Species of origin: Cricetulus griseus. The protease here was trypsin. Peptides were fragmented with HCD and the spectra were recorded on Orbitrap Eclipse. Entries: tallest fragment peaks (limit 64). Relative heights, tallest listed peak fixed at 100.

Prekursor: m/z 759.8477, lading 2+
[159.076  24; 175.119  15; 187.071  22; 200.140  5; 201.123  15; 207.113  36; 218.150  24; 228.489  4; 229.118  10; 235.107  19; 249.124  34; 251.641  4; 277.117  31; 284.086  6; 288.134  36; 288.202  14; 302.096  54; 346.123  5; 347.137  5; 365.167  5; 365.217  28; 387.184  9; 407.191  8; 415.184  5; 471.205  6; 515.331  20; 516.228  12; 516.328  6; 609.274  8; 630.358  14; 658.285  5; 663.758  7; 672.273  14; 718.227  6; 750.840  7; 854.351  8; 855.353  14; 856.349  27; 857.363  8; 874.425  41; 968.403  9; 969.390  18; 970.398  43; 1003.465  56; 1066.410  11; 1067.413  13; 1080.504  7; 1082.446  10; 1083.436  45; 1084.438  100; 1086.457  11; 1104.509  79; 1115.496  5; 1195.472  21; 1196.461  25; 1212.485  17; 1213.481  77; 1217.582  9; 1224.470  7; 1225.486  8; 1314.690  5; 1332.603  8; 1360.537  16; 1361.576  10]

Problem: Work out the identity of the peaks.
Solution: 175.119 = y1 | 288.202 = y2 | 515.331 = y5 | 630.358 = y6 | 874.425 = y8 | 1003.465 = y9 | 1104.509 = y10 | 1217.582 = y11 | 1332.603 = y12 | 187.071 = b2 | 302.096 = b3 | 415.184 = b4 | 516.228 = b5 | 284.086 = b3-H2O | 1213.481 = b12-H2O | 159.076 = a2 | 387.184 = a4 | 750.840 = precursor-H2O^2 | 346.123 = internal TED

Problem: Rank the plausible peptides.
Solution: GEDLTEDEDGGIIR [very strong]

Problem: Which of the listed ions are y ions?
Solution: y1, y2, y5, y6, y8, y9, y10, y11 and y12.

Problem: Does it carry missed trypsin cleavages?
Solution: There are none.